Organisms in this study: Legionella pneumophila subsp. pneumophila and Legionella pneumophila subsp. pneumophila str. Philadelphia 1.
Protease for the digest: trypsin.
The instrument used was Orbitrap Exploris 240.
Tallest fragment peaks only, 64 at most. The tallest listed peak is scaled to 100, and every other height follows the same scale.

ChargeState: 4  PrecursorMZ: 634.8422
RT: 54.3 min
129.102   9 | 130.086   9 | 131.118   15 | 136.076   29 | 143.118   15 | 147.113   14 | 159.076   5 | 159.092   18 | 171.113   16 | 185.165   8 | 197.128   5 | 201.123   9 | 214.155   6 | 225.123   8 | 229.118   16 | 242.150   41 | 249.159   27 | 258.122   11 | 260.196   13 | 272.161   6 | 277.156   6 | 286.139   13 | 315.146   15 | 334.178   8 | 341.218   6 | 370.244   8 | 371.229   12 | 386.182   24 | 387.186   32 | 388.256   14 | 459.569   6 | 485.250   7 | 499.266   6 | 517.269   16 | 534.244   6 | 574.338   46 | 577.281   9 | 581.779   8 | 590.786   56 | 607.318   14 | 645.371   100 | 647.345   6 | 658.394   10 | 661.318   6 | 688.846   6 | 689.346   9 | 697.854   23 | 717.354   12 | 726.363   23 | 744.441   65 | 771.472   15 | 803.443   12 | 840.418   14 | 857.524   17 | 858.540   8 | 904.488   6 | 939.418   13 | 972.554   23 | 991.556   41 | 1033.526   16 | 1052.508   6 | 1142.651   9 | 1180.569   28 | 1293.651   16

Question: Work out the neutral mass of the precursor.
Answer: Using (m/z − 1.00728) × 4, the mass is 2535.340 Da.

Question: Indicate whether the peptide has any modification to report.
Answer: Yes, this peptide has oxidation on M10.

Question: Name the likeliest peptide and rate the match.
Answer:
  LQVEHPVTEM(ox)ITGLDLVAWQIK (0.99)

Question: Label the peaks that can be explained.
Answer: 129.102 y1-H2O; 130.086 y1-NH3; 143.118 internal GL-CO; 147.113 y1; 159.076 internal TG; 159.092 W immonium; 171.113 internal GL; 197.128 internal PV; 201.123 internal VT; 214.155 a2; 225.123 b2-NH3; 229.118 internal VE; 242.150 b2; 258.122 internal AW; 260.196 y2; 272.161 internal ITG; 286.139 internal GLD; 315.146 internal WQ; 341.218 b3; 370.244 y3-H2O; 371.229 y3-NH3; 386.182 internal AWQ; 387.186 internal TGLD; 388.256 y3; 485.250 internal VAWQ; 499.266 internal AWQI; 517.269 b9++; 574.338 y4; 581.779 b10-H2O++; 590.786 b10++; 607.318 b5; 645.371 y5; 688.846 b12-H2O++; 689.346 b12-H2O++ 13C; 697.854 b12++; 717.354 b13-H2O++; 726.363 b13++; 744.441 y6; 803.443 b7; 840.418 b15++; 857.524 y7; 904.488 b8; 972.554 y8; 1033.526 b9; 1142.651 y10; 1180.569 b10; 1293.651 b11

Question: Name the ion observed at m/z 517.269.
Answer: m/z 517.269 is b9++: the first 9 residues (LQVEHPVTE), charge 2+.

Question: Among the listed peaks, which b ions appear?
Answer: b2, b3, b5, b7, b8, b9, b10, b11, b12, b13 and b15.

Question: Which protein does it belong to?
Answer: Biotin carboxylase (lpg1829, Q5ZUG9, Legionella pneumophila), residues 316 to 337.

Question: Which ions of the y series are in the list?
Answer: y1, y2, y3, y4, y5, y6, y7, y8 and y10.